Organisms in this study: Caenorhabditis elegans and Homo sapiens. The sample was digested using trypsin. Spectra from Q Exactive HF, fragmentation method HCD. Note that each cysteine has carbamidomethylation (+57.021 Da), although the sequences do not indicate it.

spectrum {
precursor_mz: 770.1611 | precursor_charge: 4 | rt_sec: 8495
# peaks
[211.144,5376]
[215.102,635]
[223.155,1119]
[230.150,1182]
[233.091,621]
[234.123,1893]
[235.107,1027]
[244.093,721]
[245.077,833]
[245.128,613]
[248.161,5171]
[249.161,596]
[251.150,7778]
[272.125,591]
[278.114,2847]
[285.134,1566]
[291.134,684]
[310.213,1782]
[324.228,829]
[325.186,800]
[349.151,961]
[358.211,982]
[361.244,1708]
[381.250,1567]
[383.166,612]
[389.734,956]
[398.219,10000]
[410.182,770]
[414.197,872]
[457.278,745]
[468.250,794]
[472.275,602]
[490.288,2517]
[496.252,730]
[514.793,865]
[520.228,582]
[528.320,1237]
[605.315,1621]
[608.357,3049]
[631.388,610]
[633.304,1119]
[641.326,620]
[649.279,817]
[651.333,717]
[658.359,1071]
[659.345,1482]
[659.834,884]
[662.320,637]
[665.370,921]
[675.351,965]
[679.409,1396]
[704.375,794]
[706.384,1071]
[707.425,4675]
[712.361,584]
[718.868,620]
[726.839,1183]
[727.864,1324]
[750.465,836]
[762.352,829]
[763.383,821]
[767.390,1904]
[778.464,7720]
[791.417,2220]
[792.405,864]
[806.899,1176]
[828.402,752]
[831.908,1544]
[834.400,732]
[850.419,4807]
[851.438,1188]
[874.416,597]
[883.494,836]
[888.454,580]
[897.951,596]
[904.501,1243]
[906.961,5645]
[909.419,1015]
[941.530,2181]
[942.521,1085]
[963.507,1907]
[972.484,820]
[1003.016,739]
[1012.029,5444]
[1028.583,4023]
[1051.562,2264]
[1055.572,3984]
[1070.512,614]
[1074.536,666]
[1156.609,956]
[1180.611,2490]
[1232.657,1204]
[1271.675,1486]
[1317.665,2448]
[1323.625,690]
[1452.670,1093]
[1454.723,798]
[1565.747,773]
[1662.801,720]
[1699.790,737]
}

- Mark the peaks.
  {"int PL": 211.144, "int VD": 215.102, "a2": 223.155, "y2-H2O": 230.150, "int AY": 235.107, "int DE": 245.077, "int FP": 245.128, "y2": 248.161, "b2": 251.150, "int YN": 278.114, "int HF": 285.134, "int PLV": 310.213, "int PLI": 324.228, "int NPL": 325.186, "int AYN": 349.151, "int FPL": 358.211, "y3": 361.244, "int PLVA": 381.250, "int SSAH": 383.166, "b7 2+": 389.734, "b3": 398.219, "y4-H2O": 472.275, "y4": 490.288, "y5": 605.315, "b5": 608.357, "int PLVAYN": 658.359, "y11 2+": 659.345, "y6": 704.375, "b6": 707.425, "y12-H2O 2+": 718.868, "y12 2+": 727.864, "a7": 750.465, "y13 2+": 763.383, "y20 3+": 767.390, "b7": 778.464, "y7": 791.417, "y14 2+": 806.899, "y15 2+": 850.419, "y16-H2O 2+": 897.951, "y8": 904.501, "y16 2+": 906.961, "b8": 941.530, "y17 2+": 963.507, "y18-H2O 2+": 1003.016, "y18 2+": 1012.029, "y9": 1051.562, "b9": 1055.572, "y10": 1180.611, "y11": 1317.665, "y12": 1454.723}

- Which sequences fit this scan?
  - IHFPLVAYNPLISSAHHEFLSVDEITK (99%)

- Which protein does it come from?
  Tubulin alpha chain (tba-7, O18154, Caenorhabditis elegans), residues 262 to 288.

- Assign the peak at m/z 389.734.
  Identity of m/z 389.734: b7 2+ - the first 7 residues (IHFPLVA), charge 2+.

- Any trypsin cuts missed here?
  No missed sites.

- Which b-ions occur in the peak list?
  b2, b3, b5, b6, b7, b8 and b9.